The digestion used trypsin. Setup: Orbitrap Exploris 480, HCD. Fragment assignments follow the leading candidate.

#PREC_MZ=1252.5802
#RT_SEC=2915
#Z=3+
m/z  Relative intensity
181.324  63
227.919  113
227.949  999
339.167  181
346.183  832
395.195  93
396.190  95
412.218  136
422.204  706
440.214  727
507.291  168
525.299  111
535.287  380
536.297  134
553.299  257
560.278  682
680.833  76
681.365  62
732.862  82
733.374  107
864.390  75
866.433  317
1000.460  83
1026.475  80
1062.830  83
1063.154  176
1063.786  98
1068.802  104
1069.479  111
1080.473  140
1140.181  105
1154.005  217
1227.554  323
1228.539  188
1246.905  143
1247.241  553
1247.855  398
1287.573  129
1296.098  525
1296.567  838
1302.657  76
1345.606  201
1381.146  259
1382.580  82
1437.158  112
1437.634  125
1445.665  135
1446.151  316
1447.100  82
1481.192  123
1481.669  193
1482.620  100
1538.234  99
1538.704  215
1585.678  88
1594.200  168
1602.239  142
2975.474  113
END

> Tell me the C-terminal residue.
It is arginine (R).

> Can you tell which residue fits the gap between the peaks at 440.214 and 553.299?
Delta = 113.085; match: leucine or isoleucine (L/I) (residue mass 113.084).

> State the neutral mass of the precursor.
A neutral mass of 3754.719 Da follows from (m/z − 1.00728) × 3.

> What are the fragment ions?
* 346.183 = y3 +GNR
* 560.278 = y5 +VD
* 732.862 = y13^2
* 1000.460 = y17^2
* 1080.473 = y18^2 +C[Carbamidomethyl]
* 1154.005 = y19^2 +F
* 1227.554 = y20^2 +F
* 1296.098 = y21^2 +H
* 1345.606 = y22^2 +V
* 1381.146 = y23^2 +A
* 1445.665 = y24^2 +E
* 1481.192 = y25^2 +A
* 1602.239 = y27^2 +QN
* 339.167 = b3 +[Gln->pyro-Glu]-QLN
* 440.214 = b4 +T
* 553.299 = b5 +I
* 681.365 = b6 +Q
* 866.433 = b8 +NA
* 1302.657 = b12
* 1296.567 = b22^2
* 680.833 = y12-NH3^2
* 1437.158 = y24-NH3^2
* 422.204 = b4-H2O
* 535.287 = b5-H2O
* 1287.573 = b22-H2O^2
* 412.218 = a4
* 1246.905 = precursor-NH3^3
* 1247.241 = precursor-NH3^3 M+1

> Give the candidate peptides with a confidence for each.
[Gln->pyro-Glu]-QLNTIQNAEAVHFFC[Carbamidomethyl]NYEESRGNYLVDVDGNR
Reliability: 99%

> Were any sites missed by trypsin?
The sequence shows 1: after R21.

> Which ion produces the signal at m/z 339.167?
Assignment for m/z 339.167: b3, i.e. the first 3 residues (QLN), charge 1+.

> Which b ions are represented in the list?
b3, b4, b5, b6, b8, b12 and b22.

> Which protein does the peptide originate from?
4-aminobutyrate aminotransferase, mitochondrial (Abat, P61922, Mus musculus), residues 61 to 92.